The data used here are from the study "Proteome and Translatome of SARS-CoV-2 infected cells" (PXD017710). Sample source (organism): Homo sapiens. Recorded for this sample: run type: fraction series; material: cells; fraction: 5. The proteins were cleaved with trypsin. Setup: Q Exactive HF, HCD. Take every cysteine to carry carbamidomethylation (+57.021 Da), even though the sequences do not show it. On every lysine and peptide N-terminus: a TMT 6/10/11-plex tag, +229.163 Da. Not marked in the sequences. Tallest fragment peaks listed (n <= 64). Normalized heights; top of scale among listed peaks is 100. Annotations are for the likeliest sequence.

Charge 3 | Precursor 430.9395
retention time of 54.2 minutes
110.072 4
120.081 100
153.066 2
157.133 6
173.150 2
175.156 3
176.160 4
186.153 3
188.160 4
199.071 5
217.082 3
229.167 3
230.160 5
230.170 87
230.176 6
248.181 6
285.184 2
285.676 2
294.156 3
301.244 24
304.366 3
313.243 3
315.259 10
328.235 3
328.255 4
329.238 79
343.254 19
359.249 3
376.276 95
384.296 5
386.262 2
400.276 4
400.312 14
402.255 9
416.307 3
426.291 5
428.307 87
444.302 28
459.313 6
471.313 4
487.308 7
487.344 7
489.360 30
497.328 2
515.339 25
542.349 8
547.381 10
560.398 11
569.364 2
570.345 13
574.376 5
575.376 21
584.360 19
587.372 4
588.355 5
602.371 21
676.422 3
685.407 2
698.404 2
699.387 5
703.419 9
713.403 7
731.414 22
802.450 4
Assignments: {"376.276": "y1", "230.170": "tag ion", "489.360": "y2", "444.302": "b2", "515.339": "b3", "731.414": "b5", "602.371": "b4", "343.254": "b1", "584.360": "b4-H2O", "560.398": "y3", "315.259": "a1", "703.419": "a5", "487.344": "a3", "713.403": "b5-H2O", "426.291": "b2-H2O", "574.376": "a4", "802.450": "b6", "359.249": "y1-NH3", "416.307": "a2", "497.328": "b3-H2O"}
ID: ITASEALK, near certain
Modifications: only the fixed ones; Chemical formula: C52[13C]8H105N11[15N]2O17; Calculated monoisotopic mass: 1289.7960 Da; Precursor error: +0.5 ppm; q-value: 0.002; Source protein: Calcium/calmodulin-dependent protein kinase type II subunit delta (CAMK2D, Q13557); Position in protein: 261-268; Measured neutral mass: 1289.797 Da; Order not fixed by the main ion series: none